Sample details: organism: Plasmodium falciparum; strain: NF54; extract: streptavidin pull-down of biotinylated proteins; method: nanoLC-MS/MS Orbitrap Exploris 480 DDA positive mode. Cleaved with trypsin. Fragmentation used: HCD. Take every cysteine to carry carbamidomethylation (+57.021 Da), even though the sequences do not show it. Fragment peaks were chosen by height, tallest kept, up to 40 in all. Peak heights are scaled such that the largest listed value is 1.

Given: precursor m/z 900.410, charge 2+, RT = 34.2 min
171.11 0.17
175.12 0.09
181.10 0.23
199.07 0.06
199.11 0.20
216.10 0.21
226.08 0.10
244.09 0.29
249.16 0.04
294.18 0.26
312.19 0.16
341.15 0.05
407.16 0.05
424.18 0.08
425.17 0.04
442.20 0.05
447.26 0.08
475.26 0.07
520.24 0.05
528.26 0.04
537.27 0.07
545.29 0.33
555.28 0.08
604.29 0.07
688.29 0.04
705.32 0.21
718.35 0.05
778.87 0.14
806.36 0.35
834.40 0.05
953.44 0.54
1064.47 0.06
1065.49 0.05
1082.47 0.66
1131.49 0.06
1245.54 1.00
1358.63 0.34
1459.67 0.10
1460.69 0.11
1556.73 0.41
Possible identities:
  NEPTLYEFTCPLCR (very high, 99%)
PTMs: only the fixed ones
Chemical formula: C78H118N20O25S2
Matched intensity: 93%
Bonds covered: 10 of 13
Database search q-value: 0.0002
Precursor neutral mass: 1798.805 Da
Residues whose order the peaks leave open: N1-E2, P11-C13
Explained peaks:
171.11 0.17 [internal-PT-CO]
175.12 0.09 [y1]
181.10 0.23 [internal-PT-H2O]
199.07 0.06 [unknown]
199.11 0.20 [internal-PT]
216.10 0.21 [a2]
226.08 0.10 [b2-H2O]
244.09 0.29 [b2]
249.16 0.04 [unknown]
294.18 0.26 [internal-PTL-H2O]
312.19 0.16 [internal-PTL]
341.15 0.05 [b3]
407.16 0.05 [unknown]
424.18 0.08 [b4-H2O]
425.17 0.04 [b4-NH3]
442.20 0.05 [b4]
447.26 0.08 [unknown]
475.26 0.07 [internal-PTLY]
520.24 0.05 [unknown]
528.26 0.04 [y4-NH3]
537.27 0.07 [b5-H2O]
545.29 0.33 [y4]
555.28 0.08 [b5]
604.29 0.07 [unknown]
688.29 0.04 [y5-NH3]
705.32 0.21 [y5]
718.35 0.05 [b6]
778.87 0.14 [y12²⁺]
806.36 0.35 [y6]
834.40 0.05 [unknown]
953.44 0.54 [y7]
1064.47 0.06 [y8-H2O]
1065.49 0.05 [unknown]
1082.47 0.66 [y8]
1131.49 0.06 [unknown]
1245.54 1.00 [y9]
1358.63 0.34 [y10]
1459.67 0.10 [y11]
1460.69 0.11 [y11 isotope]
1556.73 0.41 [y12]